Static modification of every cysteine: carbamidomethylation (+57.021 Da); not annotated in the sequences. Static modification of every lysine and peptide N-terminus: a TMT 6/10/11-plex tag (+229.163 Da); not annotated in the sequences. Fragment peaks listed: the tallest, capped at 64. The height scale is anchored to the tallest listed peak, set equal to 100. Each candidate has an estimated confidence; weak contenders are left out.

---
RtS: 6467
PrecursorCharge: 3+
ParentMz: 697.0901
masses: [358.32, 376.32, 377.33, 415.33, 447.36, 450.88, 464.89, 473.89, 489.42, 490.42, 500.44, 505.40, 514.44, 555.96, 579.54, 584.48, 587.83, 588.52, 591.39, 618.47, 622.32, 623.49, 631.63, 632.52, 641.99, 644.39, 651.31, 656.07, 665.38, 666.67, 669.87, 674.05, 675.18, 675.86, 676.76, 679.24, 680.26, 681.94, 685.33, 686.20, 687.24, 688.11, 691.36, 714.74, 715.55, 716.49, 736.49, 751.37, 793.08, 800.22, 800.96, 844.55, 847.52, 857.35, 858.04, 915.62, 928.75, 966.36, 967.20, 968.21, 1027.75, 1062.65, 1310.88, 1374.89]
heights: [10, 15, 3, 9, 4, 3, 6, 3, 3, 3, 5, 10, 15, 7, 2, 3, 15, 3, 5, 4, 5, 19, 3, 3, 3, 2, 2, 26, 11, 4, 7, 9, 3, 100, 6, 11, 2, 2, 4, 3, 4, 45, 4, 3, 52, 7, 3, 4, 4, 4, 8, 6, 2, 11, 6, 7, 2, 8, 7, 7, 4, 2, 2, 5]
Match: KIEVVM[Oxidation]AEPLEK [99%]
Modifications: oxidation on M6 | Molecular formula: C86[13C]12H168N17[15N]3O26S | Cleavages seen: 9 of 11 | Species: Homo sapiens | Precursor neutral mass: 2088.248 Da | Order not shown by the fragments: K1-E3
Matched peaks: 376.32 is y1, 505.40 is y2, 618.47 is y3, 715.55 is y4, 844.55 is y5, 915.62 is y6, 1062.65 is y7, 415.33 is b3^2+, 928.75 is b4, 464.89 is b4^2+, 1027.75 is b5, 514.44 is b5^2+, 587.83 is b6^2+, 623.49 is b7^2+, 1374.89 is b8, 688.11 is b8^2+, 736.49 is b9^2+, 793.08 is b10^2+, 857.35 is b11^2+, 679.24 is b8-18^2+, 358.32 is y1-18 or y4^2+, 377.33 is y1 isotope, 716.49 is y4 isotope

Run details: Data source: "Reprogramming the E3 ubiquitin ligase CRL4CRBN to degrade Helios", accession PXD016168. The sample was sourced from Homo sapiens. Sample conditions: run type: fraction series; strain: Jurkat; material: cells; health: T-cell acute lymphoblastic leukemia cell line; time: 4 hours; tmt channels: vehicle (DMSO) x3, ALV1 1 µM, ALV2 1 µM; fraction: 19. Protein cleavage by trypsin. Measured on Orbitrap Fusion Lumos (CID). MS2 resolution: low (0.5 m/z tolerance).